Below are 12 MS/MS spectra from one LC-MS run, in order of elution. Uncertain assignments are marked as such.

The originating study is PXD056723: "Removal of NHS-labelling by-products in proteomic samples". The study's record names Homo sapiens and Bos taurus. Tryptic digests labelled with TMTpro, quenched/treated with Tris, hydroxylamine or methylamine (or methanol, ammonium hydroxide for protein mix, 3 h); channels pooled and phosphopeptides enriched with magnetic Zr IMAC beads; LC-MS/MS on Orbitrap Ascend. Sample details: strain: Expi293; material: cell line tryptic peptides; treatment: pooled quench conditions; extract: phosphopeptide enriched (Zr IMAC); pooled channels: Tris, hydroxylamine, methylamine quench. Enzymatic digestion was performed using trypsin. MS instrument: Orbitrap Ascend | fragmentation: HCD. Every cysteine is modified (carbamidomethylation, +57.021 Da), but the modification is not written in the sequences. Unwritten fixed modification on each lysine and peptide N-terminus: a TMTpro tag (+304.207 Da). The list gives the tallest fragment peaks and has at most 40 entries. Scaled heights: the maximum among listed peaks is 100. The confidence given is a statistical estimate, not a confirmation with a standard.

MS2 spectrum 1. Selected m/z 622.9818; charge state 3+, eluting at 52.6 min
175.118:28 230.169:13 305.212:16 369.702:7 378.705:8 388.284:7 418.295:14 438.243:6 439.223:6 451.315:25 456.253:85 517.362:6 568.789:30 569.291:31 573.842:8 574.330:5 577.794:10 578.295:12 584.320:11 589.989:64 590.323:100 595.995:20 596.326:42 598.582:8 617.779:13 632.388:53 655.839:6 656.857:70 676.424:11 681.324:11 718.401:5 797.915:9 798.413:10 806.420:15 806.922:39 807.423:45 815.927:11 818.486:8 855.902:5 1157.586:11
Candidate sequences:
- LVDVSPDRGS(+79.97)PPSR at M+1 (prob. 95%)
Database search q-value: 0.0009
From protein: G2 and S phase-expressed protein 1 (GTSE1, Q9NYZ3)
Location: 590-603
Ions assigned: {"175.118": "y_1", "305.212": "intact tag", "369.702": "y_7-H3PO4++", "418.295": "b_1", "438.243": "y_4-H2O", "439.223": "y_4-NH3", "456.253": "y_4", "517.362": "b_2", "568.789": "y_11-H3PO4++", "569.291": "y_11-H3PO4++ 13C", "589.989": "precursor-H3PO4+++", "590.323": "precursor-H3PO4+++ 13C", "617.779": "y_11++", "632.388": "b_3", "656.857": "b_10-H3PO4++", "818.486": "b_5"}

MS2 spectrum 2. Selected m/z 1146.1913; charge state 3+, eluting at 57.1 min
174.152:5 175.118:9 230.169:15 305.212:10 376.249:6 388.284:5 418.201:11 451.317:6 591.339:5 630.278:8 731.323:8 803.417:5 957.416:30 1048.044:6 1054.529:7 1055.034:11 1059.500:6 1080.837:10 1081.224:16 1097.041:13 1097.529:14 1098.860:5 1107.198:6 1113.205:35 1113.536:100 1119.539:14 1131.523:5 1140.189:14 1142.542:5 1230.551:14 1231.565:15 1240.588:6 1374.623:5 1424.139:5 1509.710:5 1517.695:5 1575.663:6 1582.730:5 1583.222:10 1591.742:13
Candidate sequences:
- ANTPDS(+79.97)DITEKTEDSSVPETPDNER at M+1 (prob. 98%)
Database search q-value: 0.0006
From protein: SWI/SNF-related matrix-associated actin-dependent regulator of chromatin subfamily A containing DEAD/H box 1 (SMARCAD1, Q9H4L7)
Location: 52-76
Ions assigned: {"175.118": "y_1", "305.212": "intact tag", "376.249": "b_1", "418.201": "y_3", "591.339": "b_3", "630.278": "y_5", "731.323": "y_6", "803.417": "b_5", "957.416": "y_8", "1054.529": "b_14-H3PO4++", "1055.034": "b_14-H3PO4++ 13C", "1113.205": "precursor-H3PO4+++", "1113.536": "precursor-H3PO4+++ 13C", "1119.539": "y_17++", "1140.189": "precursor-NH3+++", "1230.551": "y_11", "1231.565": "b_17-NH3++", "1575.663": "y_14"}

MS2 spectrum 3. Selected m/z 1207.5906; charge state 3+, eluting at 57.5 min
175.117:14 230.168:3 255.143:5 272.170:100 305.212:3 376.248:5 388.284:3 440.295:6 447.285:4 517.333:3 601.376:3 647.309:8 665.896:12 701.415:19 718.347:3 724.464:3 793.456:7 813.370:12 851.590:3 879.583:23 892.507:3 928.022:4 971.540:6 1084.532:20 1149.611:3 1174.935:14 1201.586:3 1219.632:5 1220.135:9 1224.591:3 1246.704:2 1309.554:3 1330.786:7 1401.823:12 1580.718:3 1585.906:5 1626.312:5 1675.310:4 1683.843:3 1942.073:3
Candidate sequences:
- AAKPGPAEAPSPTASPSGDAS(+79.97)PPATAPYDPR at M+1 (prob. 98%)
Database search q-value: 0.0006
From protein: Zinc finger CCCH domain-containing protein 4 (ZC3H4, Q9UPT8)
Location: 1094-1124
Ions assigned: {"175.117": "y_1", "255.143": "y_2-NH3", "272.170": "y_2", "305.212": "intact tag", "376.248": "b_1", "440.295": "b_3++", "447.285": "b_2", "517.333": "b_5++", "601.376": "b_7++", "647.309": "y_5", "665.896": "b_8++", "701.415": "b_9++", "718.347": "y_6", "793.456": "b_11++", "851.590": "a_3", "879.583": "b_3", "892.507": "b_13++", "928.022": "b_14++", "971.540": "b_15++", "1084.532": "y_10", "1149.611": "b_19++", "1201.586": "precursor-NH3+++", "1219.632": "b_21-H3PO4++", "1220.135": "b_21-H3PO4++ 13C", "1224.591": "y_12-H3PO4", "1330.786": "b_8", "1401.823": "b_9", "1580.718": "y_16-H3PO4", "1585.906": "b_11", "1942.073": "b_15"}

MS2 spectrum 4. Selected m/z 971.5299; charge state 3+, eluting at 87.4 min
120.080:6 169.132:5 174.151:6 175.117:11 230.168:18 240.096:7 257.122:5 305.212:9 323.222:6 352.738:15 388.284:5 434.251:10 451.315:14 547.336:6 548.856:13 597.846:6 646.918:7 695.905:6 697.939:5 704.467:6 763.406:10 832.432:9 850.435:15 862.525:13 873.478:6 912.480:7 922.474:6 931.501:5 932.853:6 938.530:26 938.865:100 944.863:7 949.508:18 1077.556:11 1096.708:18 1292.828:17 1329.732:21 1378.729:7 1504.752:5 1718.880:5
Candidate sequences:
- ELSESVQQQSTPVPLIS(+79.97)PKR at M+1 (prob. 95%)
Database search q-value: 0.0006
From protein: MYND-type zinc finger-containing chromatin reader ZMYND8 (ZMYND8, Q9ULU4)
Location: 531-550
Ions assigned: {"175.117": "y_1", "257.122": "int. QQ", "305.212": "intact tag", "352.738": "y_3++", "434.251": "b_1", "547.336": "b_2", "548.856": "y_7-H3PO4++", "597.846": "y_7++", "646.918": "y_9-H3PO4++", "695.905": "y_9++", "704.467": "y_3", "763.406": "b_4", "832.432": "b_5-H2O", "850.435": "b_5", "931.501": "b_6-H2O", "938.530": "precursor-H3PO4+++", "938.865": "precursor-H3PO4+++ 13C", "949.508": "b_6", "1077.556": "b_7", "1096.708": "y_7-H3PO4", "1292.828": "y_9-H3PO4", "1504.752": "b_11-NH3"}

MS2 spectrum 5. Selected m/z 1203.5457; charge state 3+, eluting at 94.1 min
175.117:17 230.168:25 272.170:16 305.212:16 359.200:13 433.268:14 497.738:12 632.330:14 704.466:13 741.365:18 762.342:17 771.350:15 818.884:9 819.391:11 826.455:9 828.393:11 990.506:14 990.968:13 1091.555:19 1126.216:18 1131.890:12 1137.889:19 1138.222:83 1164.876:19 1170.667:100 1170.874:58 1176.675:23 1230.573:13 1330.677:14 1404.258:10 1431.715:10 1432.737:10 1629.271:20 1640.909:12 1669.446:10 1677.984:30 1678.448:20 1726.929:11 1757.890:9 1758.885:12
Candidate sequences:
- SSFDSTTAESHSLSGS(+79.97)LTGS(+79.97)LTGSTLSSVSPR at M+1 (prob. 35%)
- SSFDSTTAESHS(+79.97)LSGSLT(+79.97)GSLTGSTLSSVSPR at M+1 (prob. 15%)
- SSFDSTTAES(+79.97)HSLSGSLT(+79.97)GSLTGSTLSSVSPR at M+1 (prob. 10%)
- SSFDSTTAESHS(+79.97)LSGS(+79.97)LTGSLTGSTLSSVSPR at M+1 (prob. 5%)
- none of these (prob. 35%)
Localization is not certain.
Ions assigned (first sequence): {"175.117": "y_1", "272.170": "y_2", "305.212": "intact tag", "359.200": "y_3", "632.330": "y_6", "741.365": "b_4", "762.342": "b_12-H2O++", "771.350": "b_12++", "818.884": "b_13-H2O++", "819.391": "b_13-H2O++ 13C", "828.393": "b_5", "990.506": "y_10", "990.968": "b_17-H3PO4++", "1091.555": "y_11", "1230.573": "b_9", "1330.677": "y_14-H3PO4", "1431.715": "y_15-H3PO4"}

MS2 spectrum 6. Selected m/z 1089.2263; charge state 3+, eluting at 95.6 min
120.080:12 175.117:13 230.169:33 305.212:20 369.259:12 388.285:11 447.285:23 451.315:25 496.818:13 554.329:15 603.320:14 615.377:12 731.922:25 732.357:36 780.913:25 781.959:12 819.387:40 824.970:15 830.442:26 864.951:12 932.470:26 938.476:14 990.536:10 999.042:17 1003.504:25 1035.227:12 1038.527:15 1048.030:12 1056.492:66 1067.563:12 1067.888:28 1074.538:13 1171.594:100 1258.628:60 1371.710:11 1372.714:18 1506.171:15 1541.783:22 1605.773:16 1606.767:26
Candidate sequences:
- KSS(+79.97)VDLNQVSM(+15.99)LSPAALSPASSSQR at M+1 (prob. 60%)
- KS(+79.97)SVDLNQVSM(+15.99)LSPAALSPASSSQR at M+1 (prob. 40%)
Localization is not certain.
Ions assigned (first sequence): {"175.117": "y_1", "305.212": "intact tag", "369.259": "b_1++", "447.285": "b_3-H3PO4++", "496.818": "b_4-H3PO4++", "554.329": "b_5-H3PO4++", "603.320": "b_5++", "731.922": "b_8-H3PO4++", "732.357": "y_7", "780.913": "b_8++", "819.387": "y_8", "824.970": "b_10-H3PO4++", "830.442": "b_9++", "864.951": "b_10-H2O++", "932.470": "y_9", "938.476": "b_11-H2O++", "1003.504": "y_10", "1038.527": "b_13-H2O++", "1074.538": "y_11", "1171.594": "y_12", "1258.628": "y_13", "1371.710": "y_14", "1372.714": "y_14 13C", "1541.783": "y_16-CH4SO", "1605.773": "y_16", "1606.767": "y_16 13C"}

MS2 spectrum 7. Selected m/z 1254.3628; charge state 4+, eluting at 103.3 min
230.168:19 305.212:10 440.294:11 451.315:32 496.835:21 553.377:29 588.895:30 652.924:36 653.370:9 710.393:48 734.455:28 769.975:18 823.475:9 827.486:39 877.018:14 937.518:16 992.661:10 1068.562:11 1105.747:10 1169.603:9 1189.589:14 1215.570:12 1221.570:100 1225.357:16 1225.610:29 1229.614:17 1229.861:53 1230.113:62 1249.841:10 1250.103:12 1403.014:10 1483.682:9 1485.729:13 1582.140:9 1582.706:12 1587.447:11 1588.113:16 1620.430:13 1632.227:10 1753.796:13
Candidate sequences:
- KAALLAQYADVTDEEDEADEKDDS(+79.97)GATTMNIGSDK at M+1 (prob. 35%)
- KAALLAQYADVT(+79.97)DEEDEADEKDDSGATTMNIGSDK at M+1 (prob. 35%)
- KAALLAQYADVTDEEDEADEKDDSGAT(+79.97)TMNIGSDK at M+1 (prob. 15%)
Localization is not certain.
From protein: Coiled-coil domain-containing protein 43 (CCDC43, Q96MW1)
Location: 128-162
Ions assigned (first sequence): {"305.212": "intact tag", "440.294": "b_3++", "451.315": "y_1", "496.835": "b_4++", "553.377": "b_5++", "588.895": "b_6++", "652.924": "b_7++", "653.370": "y_3", "710.393": "y_4", "734.455": "b_8++", "769.975": "b_9++", "823.475": "y_5", "827.486": "b_10++", "877.018": "b_11++", "937.518": "y_6", "992.661": "b_4", "1068.562": "y_7", "1105.747": "b_5", "1169.603": "y_8", "1229.614": "precursor-H3PO4++++", "1229.861": "precursor-H3PO4++++ 13C", "1230.113": "precursor-H3PO4++++ 13C2", "1249.841": "precursor-NH3++++"}

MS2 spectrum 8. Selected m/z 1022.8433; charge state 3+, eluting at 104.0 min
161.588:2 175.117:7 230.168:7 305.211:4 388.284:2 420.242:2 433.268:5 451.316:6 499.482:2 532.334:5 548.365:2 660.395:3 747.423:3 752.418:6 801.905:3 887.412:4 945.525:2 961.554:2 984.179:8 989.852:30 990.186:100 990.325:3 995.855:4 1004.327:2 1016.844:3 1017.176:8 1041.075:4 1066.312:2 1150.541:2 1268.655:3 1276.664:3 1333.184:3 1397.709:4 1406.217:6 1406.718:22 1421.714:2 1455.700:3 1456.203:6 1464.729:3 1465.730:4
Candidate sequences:
- QVQSLTCEVDALKGTNES(+79.97)LER at M+1 (prob. 65%)
- QVQSLTCEVDALKGT(+79.97)NESLER at M+1 (prob. 25%)
Localization is not certain.
From protein: Vimentin (VIM, P08670)
Location: 322-342
Ions assigned (first sequence): {"175.117": "y_1", "305.211": "intact tag", "433.268": "b_1", "532.334": "b_2", "660.395": "b_3", "747.423": "b_4", "752.418": "y_11-H3PO4++", "887.412": "y_8-H3PO4", "961.554": "b_6", "989.852": "precursor-H3PO4+++", "990.186": "precursor-H3PO4+++ 13C", "1016.844": "precursor-NH3+++", "1017.176": "precursor-NH3+++ 13C", "1041.075": "b_13++", "1464.729": "b_10", "1465.730": "b_10 13C"}

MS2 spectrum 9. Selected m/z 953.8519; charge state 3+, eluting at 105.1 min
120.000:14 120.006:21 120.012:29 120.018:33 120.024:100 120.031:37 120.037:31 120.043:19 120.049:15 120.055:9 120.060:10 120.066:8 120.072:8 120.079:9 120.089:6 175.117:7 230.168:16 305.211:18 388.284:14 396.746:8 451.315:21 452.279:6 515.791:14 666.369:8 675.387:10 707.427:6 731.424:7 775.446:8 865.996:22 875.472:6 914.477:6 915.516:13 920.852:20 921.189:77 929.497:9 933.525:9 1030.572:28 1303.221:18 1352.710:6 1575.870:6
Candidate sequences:
- FVDKYSISLS(+79.97)PPEQQK at M+1 (prob. 75%)
- FVDKYSIS(+79.97)LSPPEQQK at M+1 (prob. 10%)
Localization is not certain.
From protein: Arf-GAP with coiled-coil, ANK repeat and PH domain-containing protein 2 (ACAP2, Q15057)
Location: 512-527
Ions assigned (first sequence): {"120.079": "imm F", "305.211": "intact tag", "451.315": "y_1", "452.279": "b_1", "515.791": "y_6++", "666.369": "b_3", "707.427": "y_3", "731.424": "b_7++", "865.996": "b_10-H3PO4++", "915.516": "y_5-H2O", "920.852": "precursor-H3PO4+++", "921.189": "precursor-H3PO4+++ 13C", "933.525": "y_5", "1030.572": "y_6"}

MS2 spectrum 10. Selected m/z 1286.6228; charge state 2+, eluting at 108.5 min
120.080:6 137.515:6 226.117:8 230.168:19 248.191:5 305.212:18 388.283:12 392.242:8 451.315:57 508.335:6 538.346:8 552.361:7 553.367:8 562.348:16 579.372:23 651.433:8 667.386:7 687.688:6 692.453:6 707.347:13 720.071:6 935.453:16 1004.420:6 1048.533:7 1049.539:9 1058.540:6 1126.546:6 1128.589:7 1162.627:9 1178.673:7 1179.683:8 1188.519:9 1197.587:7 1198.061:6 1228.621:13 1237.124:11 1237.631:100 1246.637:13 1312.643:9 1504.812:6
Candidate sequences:
- SAEDLDLLNAS(+79.97)FQDESK at M+2 (prob. 95%)
Ions assigned: {"120.080": "imm F", "305.212": "intact tag", "392.242": "b_1", "451.315": "y_1", "538.346": "y_2", "667.386": "y_3", "707.347": "b_4", "935.453": "b_6", "1048.533": "b_7", "1049.539": "b_7 13C", "1126.546": "y_7-H3PO4", "1197.587": "y_8-H3PO4"}

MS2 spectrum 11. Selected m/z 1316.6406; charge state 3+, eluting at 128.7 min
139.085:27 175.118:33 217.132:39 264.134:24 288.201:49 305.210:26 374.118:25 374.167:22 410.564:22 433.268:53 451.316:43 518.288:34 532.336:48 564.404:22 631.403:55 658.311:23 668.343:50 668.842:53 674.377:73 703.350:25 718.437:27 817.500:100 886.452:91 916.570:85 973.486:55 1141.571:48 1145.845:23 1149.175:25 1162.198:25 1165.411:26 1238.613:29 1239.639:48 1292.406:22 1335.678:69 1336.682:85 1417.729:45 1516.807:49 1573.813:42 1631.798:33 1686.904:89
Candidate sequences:
- QVVSVVQDEEVGLPFEASPES(+79.97)PPPASPDGVTEIR at M+2 (prob. 50%)
- QVVSVVQDEEVGLPFEAS(+79.97)PESPPPASPDGVTEIR at M+2 (prob. 45%)
Localization is not certain.
From protein: Protein Niban 2 (NIBAN2, Q96TA1)
Location: 621-654
Ions assigned (first sequence): {"175.118": "y_1", "288.201": "y_2", "305.210": "intact tag", "374.118": "int. DEE", "374.167": "int. PFE", "433.268": "b_1", "518.288": "y_4", "532.336": "b_2", "631.403": "b_3", "668.343": "y_13++", "668.842": "y_13++ 13C", "674.377": "y_6", "718.437": "b_4", "817.500": "b_5", "886.452": "y_8", "916.570": "b_6", "973.486": "y_9", "1141.571": "y_11", "1238.613": "y_12", "1335.678": "y_13", "1336.682": "y_13 13C", "1417.729": "b_10", "1516.807": "b_11", "1573.813": "b_12", "1686.904": "b_13"}

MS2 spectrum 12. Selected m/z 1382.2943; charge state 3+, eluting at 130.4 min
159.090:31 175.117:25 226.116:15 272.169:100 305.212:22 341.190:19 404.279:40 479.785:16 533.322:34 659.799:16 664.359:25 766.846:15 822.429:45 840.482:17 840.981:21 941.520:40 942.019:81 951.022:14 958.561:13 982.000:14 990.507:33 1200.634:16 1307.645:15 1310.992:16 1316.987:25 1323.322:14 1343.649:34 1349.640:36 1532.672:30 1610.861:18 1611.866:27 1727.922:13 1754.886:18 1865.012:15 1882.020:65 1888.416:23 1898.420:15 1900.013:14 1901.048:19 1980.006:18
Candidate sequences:
- VEMGTSS(+79.97)QNDVDMSWIPQETLNQINKAS(+79.97)PR at M+1 (prob. 40%)
- VEMGTS(+79.97)SQNDVDMSWIPQETLNQINKAS(+79.97)PR at M+1 (prob. 35%)
- VEMGTSSQNDVDMS(+79.97)WIPQETLNQINKAS(+79.97)PR at M+1 (prob. 10%)
- none of these (prob. 15%)
Localization is not certain.
Ions assigned (first sequence): {"159.090": "imm W", "175.117": "y_1", "226.116": "int. PQ", "272.169": "y_2", "305.212": "intact tag", "341.190": "y_3-H3PO4", "404.279": "b_1", "479.785": "y_6-H3PO4++", "533.322": "b_2", "664.359": "b_3", "822.429": "b_5", "941.520": "y_14-H3PO4++", "942.019": "y_14-H3PO4++ 13C", "958.561": "y_6-H3PO4", "982.000": "y_14-NH3++", "990.507": "y_14++", "1754.886": "y_12", "1882.020": "y_14-H3PO4", "1980.006": "y_14"}